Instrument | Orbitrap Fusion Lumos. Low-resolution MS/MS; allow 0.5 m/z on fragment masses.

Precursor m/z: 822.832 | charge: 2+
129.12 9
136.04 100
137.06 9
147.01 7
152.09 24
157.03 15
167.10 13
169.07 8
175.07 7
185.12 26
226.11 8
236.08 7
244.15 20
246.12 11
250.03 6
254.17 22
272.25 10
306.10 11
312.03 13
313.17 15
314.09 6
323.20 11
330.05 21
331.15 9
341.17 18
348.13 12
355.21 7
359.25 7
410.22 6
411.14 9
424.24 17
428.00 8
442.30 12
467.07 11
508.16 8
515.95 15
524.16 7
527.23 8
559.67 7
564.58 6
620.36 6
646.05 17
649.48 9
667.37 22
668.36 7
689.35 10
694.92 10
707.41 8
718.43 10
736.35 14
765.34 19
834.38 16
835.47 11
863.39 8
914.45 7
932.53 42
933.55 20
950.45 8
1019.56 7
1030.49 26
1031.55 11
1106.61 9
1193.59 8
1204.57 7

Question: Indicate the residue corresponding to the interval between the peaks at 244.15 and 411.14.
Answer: The gap amounts to 166.99; the matching residue is serine (S) with phosphorylation at residue mass 167.00.

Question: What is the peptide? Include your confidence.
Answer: GTPSSSPVS(+79.97)PQES(+79.97)PK
Est. probability: 0.95
Lower-ranked matches: n/a

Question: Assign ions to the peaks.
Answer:
- y1-H2O, 129.12
- y1, 147.01
- y2-H2O, 226.11
- y2, 244.15
- y3-H3PO4, 313.17
- y3, 411.14
- y4-H3PO4, 442.30
- y10-H3PO4 2+, 559.67
- y6-H3PO4, 667.37
- y6, 765.34
- y7-H3PO4, 834.38
- y7-H3PO4 isotope, 835.47
- b9-NH3, 863.39
- y7-H2O, 914.45
- y7, 932.53
- y9-H3PO4, 1030.49
- y11-H3PO4, 1204.57

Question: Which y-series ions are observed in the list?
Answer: y1, y2, y3, y6 and y7.

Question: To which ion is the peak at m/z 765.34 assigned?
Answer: Peak at m/z 765.34, assigned y6: the last 6 residues (PQESPK), charge 1+.